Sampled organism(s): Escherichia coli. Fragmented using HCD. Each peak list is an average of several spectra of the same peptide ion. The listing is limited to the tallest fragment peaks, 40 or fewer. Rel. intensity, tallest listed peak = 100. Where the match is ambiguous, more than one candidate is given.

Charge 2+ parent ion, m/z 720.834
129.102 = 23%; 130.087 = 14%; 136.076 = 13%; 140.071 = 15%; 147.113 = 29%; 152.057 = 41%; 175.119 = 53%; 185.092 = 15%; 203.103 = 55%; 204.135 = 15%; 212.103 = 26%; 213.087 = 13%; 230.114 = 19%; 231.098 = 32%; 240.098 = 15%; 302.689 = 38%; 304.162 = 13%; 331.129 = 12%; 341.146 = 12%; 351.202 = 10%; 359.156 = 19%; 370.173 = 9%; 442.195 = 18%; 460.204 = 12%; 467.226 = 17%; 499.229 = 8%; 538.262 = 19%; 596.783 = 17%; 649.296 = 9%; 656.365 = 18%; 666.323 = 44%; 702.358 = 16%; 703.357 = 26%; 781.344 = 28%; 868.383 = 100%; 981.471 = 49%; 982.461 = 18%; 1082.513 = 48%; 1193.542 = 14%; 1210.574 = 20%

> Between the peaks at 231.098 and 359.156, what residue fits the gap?
The spacing comes out at 128.058. That corresponds to glutamine (Q), residue mass 128.059.

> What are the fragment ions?
136.08: imm Y
175.12: y(1)
203.10: a(2)
212.10: internal QT-H2O
213.09: b(2)-H2O
230.11: internal QT
231.10: b(2)
304.16: y(2)
331.13: internal SDQ
341.15: b(3)-H2O
359.16: b(3)
442.20: b(4)-H2O
460.20: b(4)
467.23: y(3)
538.26: y(4)
596.78: y(10)-H2O^2+
649.30: y(5)-NH3
666.32: y(5)
781.34: y(6)
868.38: y(7)
981.47: y(8)
982.46: y(8) 13C
1082.51: y(9)
1193.54: y(10)-NH3
1210.57: y(10)

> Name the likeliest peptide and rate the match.
TEQTLSDQAYER (99%)